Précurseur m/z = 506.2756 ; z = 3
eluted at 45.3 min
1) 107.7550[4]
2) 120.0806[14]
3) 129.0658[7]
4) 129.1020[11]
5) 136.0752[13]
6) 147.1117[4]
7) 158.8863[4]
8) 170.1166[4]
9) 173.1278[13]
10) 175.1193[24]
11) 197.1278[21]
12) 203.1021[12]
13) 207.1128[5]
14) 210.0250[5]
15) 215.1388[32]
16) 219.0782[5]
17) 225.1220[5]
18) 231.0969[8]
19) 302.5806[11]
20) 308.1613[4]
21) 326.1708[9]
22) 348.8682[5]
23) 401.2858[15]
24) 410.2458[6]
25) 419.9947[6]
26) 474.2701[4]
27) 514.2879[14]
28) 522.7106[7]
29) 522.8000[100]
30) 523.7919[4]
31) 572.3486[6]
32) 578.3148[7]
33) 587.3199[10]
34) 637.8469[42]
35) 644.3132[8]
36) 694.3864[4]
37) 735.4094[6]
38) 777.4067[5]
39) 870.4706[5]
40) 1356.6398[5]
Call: EITEPQRFDIIR
Estimated confidence: 99%
Next best: none in contention
Modified residues: none
Error: +0.3 ppm
Matched intensity: 66%
Bonds covered: 8 of 11
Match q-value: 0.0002
Protein: dihydroxy-acid dehydratase (ASPBRDRAFT_140576, A0A1L9UZG6)
Measured neutral mass: 1515.805 Da
Ion assignments:
m/z 175.1193: y1
m/z 401.2858: y3
m/z 410.2458: y6(2+)
m/z 474.2701: y7(2+)
m/z 522.8000: y8(2+)
m/z 587.3199: y9(2+)
m/z 637.8469: y10(2+)
m/z 694.3864: y11(2+)
m/z 514.2879: y8-17(2+)
m/z 578.3148: y9-18(2+)
m/z 225.1220: b2-18
m/z 326.1708: b3-18
m/z 215.1388: a2
m/z 203.1021: TE-28 internal
m/z 231.0969: TE internal
m/z 644.3132: PQRFD internal
m/z 120.0806: immonium F

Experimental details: The origin of the sample is Aspergillus brasiliensis CBS 101740. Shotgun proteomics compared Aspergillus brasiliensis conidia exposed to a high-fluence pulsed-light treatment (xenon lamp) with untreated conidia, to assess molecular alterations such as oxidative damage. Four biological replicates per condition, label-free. The sample: strain: CBS 101740; material: conidia; treatment: untreated control; dose: 0 J/cm2. Proteins were subjected to digestion with trypsin. Mass spectrometer used: Q Exactive HF.